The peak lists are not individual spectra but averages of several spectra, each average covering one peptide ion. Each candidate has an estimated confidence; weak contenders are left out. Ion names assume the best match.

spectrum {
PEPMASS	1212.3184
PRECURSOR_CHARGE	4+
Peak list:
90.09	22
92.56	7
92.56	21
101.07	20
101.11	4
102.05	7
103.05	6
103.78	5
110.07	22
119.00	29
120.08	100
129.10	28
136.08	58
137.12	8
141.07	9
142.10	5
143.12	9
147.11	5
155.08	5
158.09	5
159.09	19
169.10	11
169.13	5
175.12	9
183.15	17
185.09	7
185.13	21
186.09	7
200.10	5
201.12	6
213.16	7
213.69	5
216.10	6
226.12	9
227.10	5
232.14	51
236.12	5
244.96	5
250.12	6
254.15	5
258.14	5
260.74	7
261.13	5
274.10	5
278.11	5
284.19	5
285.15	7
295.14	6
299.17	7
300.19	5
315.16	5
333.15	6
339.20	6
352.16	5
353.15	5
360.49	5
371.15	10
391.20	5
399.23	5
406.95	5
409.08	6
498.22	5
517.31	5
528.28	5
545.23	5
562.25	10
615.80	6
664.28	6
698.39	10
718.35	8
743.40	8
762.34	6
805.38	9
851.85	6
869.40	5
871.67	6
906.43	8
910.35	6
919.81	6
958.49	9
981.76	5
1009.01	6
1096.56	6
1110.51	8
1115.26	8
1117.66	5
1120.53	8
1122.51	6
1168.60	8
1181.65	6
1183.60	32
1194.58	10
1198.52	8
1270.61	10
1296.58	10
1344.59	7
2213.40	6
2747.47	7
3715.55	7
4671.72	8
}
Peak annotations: y1 +R 175.12 | y2 +G 232.14 | y5 +TNN(+0.98) 562.25 | y7 +GV 718.35 | y8 +S 805.38 | y9 +T 906.43 | y11 +GF 1110.51 | y13 +GE 1296.58 | b12 1344.59 | y1-NH3 158.09 | y5-NH3 545.23 | b12-NH3^2 664.28 | int GVT 258.14 | int SGE 274.10 | int GLN 285.15 | int AVQ 299.17 | int VTN 315.16 | int NFA 333.15 | int FFG 352.16 | int PSGE 371.15 | int VQY 391.20 | Imm-Q 101.07 | Imm-K 101.11 | Imm-E 102.05 | Imm-F 120.08 | Imm-Y 136.08
What it could be:
1) GNGFATYRNTDFFGLVDGLNFAVQYQGKNGNPSGEGFTSGVTNN(+0.98)GR, probability 0.60

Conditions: The specimen is from Escherichia coli. Precursor fragmentation: HCD.